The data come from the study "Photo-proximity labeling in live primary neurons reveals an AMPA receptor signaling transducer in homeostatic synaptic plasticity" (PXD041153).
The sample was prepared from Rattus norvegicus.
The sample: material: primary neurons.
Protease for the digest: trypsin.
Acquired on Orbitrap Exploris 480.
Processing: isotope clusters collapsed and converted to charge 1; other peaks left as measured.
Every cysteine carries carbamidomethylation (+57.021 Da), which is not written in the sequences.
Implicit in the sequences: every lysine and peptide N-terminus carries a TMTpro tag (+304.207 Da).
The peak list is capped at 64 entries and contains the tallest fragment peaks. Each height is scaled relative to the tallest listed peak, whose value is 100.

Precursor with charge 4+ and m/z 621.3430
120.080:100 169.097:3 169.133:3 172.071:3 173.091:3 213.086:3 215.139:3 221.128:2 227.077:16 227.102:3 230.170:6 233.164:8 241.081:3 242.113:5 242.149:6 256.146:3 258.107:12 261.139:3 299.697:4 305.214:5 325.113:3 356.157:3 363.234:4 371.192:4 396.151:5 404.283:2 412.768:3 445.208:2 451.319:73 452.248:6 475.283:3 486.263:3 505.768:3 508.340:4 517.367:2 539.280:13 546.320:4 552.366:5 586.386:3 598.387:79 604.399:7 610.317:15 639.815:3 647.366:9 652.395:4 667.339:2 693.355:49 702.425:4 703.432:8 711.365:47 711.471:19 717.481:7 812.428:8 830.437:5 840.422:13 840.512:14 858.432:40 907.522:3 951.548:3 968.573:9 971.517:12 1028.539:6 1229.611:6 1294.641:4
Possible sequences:
- M(ox)SATFIGNSTAIQELFK (80%)
- M(ox)ASTFIGNSTAIQELFK (5%)
More than one peptide fits the precursor and some of the fragments.
Identified fragments (first sequence): y1 = 451.319, y2 = 598.387, y2^2+ = 299.697, y3 = 711.471, y4 = 840.512, y5 = 968.573, b1 = 452.248, b2 = 539.280, b3 = 610.317, b4 = 711.365, b5 = 858.432, b6 = 971.517, b7 = 1028.539, b9 = 1229.611, y5-NH3 = 951.548, b2-CH4SO = 475.283, b3-CH4SO = 546.320, b4-CH4SO = 647.366, b4-H2O = 693.355, b5-H2O = 840.422, b6-CH4SO = 907.522, a5 = 830.437, int(GN) = 172.071, int(AT) = 173.091, int(IQ) = 242.149, int(QE) = 258.107, int(IQE) = 371.192, F immonium = 120.080, tag ion = 305.214